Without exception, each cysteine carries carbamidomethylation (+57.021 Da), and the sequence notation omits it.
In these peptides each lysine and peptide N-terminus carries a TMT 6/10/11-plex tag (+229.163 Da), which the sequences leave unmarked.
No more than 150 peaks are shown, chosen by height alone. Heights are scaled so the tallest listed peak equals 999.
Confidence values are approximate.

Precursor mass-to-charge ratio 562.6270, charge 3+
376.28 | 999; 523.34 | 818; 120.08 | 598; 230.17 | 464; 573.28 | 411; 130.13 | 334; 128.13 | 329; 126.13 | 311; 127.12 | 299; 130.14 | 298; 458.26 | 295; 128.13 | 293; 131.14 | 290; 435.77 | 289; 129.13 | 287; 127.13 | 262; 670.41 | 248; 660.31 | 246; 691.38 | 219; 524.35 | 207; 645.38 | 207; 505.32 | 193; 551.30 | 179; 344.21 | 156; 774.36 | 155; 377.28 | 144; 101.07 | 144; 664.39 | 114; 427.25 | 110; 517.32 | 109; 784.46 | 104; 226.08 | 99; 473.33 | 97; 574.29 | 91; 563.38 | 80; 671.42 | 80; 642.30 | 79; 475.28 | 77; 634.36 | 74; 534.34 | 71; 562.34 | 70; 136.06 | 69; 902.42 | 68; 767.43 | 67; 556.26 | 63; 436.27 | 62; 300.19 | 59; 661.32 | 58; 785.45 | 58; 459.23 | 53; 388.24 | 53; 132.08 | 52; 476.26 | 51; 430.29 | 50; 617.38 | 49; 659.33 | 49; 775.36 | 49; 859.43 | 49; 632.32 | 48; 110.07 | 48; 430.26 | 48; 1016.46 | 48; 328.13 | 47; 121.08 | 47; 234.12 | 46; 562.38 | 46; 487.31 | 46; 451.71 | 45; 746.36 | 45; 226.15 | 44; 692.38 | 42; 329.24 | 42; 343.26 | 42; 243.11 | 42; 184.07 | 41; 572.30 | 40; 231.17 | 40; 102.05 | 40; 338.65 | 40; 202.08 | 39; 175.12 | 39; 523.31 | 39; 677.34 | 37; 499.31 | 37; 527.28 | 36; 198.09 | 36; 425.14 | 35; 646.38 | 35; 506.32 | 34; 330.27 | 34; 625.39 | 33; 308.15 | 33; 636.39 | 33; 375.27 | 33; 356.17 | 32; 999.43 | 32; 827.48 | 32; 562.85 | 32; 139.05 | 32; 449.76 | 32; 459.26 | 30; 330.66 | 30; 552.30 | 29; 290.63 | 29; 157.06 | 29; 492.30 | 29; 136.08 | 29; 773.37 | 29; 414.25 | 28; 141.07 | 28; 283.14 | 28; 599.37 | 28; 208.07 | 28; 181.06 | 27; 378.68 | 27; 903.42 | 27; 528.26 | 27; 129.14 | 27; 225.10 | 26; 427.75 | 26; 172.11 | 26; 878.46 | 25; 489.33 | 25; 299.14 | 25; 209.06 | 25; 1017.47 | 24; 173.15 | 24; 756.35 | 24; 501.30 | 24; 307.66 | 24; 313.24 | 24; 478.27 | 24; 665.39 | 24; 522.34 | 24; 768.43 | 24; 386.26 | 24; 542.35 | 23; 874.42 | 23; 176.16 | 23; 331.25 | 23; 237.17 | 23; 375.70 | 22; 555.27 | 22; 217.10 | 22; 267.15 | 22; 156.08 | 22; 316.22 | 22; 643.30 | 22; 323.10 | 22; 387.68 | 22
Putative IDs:
1. NNN(+0.98)SNQNFFK, high
2. NN(+0.98)NSNQNFFK, very low
Too few site-determining ions to place the modification firmly.
Mods: deamidation on N3 | Formula: C68[13C]8H114N18[15N]2O23 | Monoisotopic mass: 1684.8575 Da | Bonds covered: 9 of 9 | Protein match: General vesicular transport factor p115 (Uso1, P41542) | Location: 242-251 | Taxon: Rattus norvegicus | Observed mass: 1684.859 Da | Order taken from the database: none
Fragment matches under the best match: 376.28 = y1 | 523.34 = y2 | 670.41 = y3 | 784.46 = y4 | 344.21 = b1 | 458.26 = b2 | 573.28 = b3 | 660.31 = b4 | 774.36 = b5 | 902.42 = b6 | 1016.46 = b7 | 767.43 = y4-NH3 | 555.27 = b3-H2O | 556.26 = b3-NH3 | 642.30 = b4-H2O | 756.35 = b5-H2O | 999.43 = b7-NH3 | 316.22 = a1 | 430.26 = a2 | 632.32 = a4 | 746.36 = a5 | 874.42 = a6 | 184.07 = internal-SN-H2O | 202.08 = internal-SN | 243.11 = internal-NQ | 101.07 = Q immonium | 120.08 = F immonium | 230.17 = intact tag | 126.13 = reporter | 127.12 = reporter | 127.13 = reporter | 128.13 = reporter | 128.13 = reporter | 129.13 = reporter | 129.14 = reporter | 130.13 = reporter | 130.14 = reporter | 131.14 = reporter | 121.08 = F immonium 13C | 231.17 = intact tag 13C | 377.28 = y1 13C | 459.26 = b2 13C | 524.35 = y2 13C | 574.29 = b3 13C | 661.32 = b4 13C | 671.42 = y3 13C | 768.43 = y4-NH3 13C | 775.36 = b5 13C | 903.42 = b6 13C | 1017.47 = b7 13C

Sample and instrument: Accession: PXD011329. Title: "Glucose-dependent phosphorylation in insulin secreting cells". The analysed material came from Rattus norvegicus. Sample conditions: strain: INS-1E; material: cell lysate; medium: Krebs-Ringer bicarbonate HEPES buffer; extract: TiO2 phosphopeptide-enriched; multiplexed conditions: high glucose 16.7 mM and low glucose 2.5 mM at 5, 30 and 60 min. The protein sample was treated with trypsin for digestion. Instrument used: LTQ Orbitrap Elite.